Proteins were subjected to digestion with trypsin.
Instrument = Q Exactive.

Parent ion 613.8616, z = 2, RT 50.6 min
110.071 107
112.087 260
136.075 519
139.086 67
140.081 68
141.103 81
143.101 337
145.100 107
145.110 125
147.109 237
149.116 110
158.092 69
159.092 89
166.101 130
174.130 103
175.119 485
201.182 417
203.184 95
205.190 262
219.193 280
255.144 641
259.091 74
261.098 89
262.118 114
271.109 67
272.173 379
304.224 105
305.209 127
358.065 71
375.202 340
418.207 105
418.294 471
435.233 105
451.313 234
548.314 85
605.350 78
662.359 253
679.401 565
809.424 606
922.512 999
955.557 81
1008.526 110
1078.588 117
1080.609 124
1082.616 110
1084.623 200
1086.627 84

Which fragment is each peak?
175.119: y1 +R
272.173: y2 +P
435.233: y3 +Y
548.314: y4 +L
662.359: y5 +N
809.424: y6 +F
418.294: b1 +(itraq8)-I
679.401: b3 +FN
955.557: b5 +LY
158.092: y1-NH3
255.144: y2-NH3
418.207: y3-NH3
605.350: precursor-NH3 2+
262.118: internal-FN
375.202: internal-FNL
112.087: immonium R-NH3
136.075: immonium Y
305.209: cleaved tag

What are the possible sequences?
(itraq8)-IFNLYPR (prob. 99%)

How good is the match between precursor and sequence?
Calculation gives m/z 613.8636, hence an error of -3.2 ppm.